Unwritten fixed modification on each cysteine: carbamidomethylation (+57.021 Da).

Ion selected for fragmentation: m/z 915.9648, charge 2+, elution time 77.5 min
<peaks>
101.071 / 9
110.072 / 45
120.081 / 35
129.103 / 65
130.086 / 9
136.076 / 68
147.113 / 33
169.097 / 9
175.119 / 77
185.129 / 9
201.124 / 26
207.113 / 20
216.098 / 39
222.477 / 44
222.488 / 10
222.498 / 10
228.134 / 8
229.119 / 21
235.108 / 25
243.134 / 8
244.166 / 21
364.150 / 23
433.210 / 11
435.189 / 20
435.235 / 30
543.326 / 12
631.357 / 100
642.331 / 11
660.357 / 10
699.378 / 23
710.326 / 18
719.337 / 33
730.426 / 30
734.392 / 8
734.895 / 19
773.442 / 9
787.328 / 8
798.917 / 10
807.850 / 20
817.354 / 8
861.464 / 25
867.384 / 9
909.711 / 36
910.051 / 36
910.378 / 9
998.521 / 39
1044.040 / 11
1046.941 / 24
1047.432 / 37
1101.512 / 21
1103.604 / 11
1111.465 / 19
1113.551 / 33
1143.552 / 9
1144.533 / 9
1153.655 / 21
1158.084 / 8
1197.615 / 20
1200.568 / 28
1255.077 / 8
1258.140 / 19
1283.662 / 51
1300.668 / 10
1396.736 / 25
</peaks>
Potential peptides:
1) YAEALGLDHMVPVPYR - very high
Modified residues: none
Molecular formula: C84H127N21O23S
Monoisotopic mass: 1829.9134 Da
Error: +0.9 ppm
Intensity explained: 49%
From protein: General transcription factor II-I repeat domain-containing protein 1 (GTF2IRD1, Q9UHL9)
Location: 363-378
Species: Homo sapiens
Neutral mass: 1829.915 Da
Order not shown by the fragments: Y1-A2, G6-L7, P12-V13, P14-Y15
Explained peaks: 110.072 = H immonium; 136.076 = Y immonium; 175.119 = y1; 185.129 = internal AL; 201.124 = internal LD-CO; 207.113 = a2; 229.119 = internal LD; 235.108 = b2; 364.150 = b3; 435.189 = b4; 435.235 = y3; 631.357 = y5; 642.331 = y11(2+); 730.426 = y6; 734.392 = y13(2+); 798.917 = y14(2+); 861.464 = y7; 998.521 = y8; 1101.512 = b10; 1113.551 = y9; 1200.568 = b11; 1283.662 = y11; 1396.736 = y12

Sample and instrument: The sample under study is from Homo sapiens. Conditions of this sample: material: bladder tissue; method: LC-MS/MS, Q Exactive HF. Enzyme used for proteolysis: trypsin. Peptides were fragmented with HCD.